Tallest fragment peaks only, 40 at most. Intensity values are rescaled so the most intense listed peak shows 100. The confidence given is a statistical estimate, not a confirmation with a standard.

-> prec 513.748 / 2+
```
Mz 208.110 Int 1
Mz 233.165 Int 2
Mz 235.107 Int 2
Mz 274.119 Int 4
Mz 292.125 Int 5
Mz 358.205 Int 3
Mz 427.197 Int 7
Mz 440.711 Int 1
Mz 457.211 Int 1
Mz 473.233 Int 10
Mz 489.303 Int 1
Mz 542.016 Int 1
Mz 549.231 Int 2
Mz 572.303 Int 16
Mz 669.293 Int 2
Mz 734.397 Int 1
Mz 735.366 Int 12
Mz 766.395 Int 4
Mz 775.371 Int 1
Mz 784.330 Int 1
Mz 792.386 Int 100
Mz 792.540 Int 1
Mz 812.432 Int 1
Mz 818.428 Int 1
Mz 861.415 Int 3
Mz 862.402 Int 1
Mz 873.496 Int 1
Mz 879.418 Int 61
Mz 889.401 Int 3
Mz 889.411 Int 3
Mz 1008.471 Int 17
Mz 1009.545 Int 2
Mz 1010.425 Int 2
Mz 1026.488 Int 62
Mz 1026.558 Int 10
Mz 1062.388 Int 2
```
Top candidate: FSGYVDNPK
ID confidence: secure, 99%
Other possibilities: -
Elemental formula: C47H67N11O15 | Bond coverage: 6 of 8 | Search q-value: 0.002 | Source protein: Acyl-coenzyme A synthetase ACSM2, mitochondrial (Acsm2, Q8K0L3) | Protein positions: 424-432 | Taxon: Mus musculus | Measured neutral mass: 1025.481 Da | Order not shown by the fragments: N7-K9
Peak annotations: 235.11 [b(2)] | 274.12 [b(3)-H2O] | 292.13 [b(3)] | 358.21 [y(3)] | 473.23 [y(4)] | 572.30 [y(5)] | 735.37 [y(6)] | 792.39 [y(7)] | 861.42 [y(8)-H2O] | 879.42 [y(8)] | 1026.49 [prec]

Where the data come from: The sample originates from Mus musculus. Sample conditions: material: kidney. Peptides were generated by digestion with trypsin. The data come from timsTOF Pro. Charge deconvolution was applied to those fragments whose charge was readable.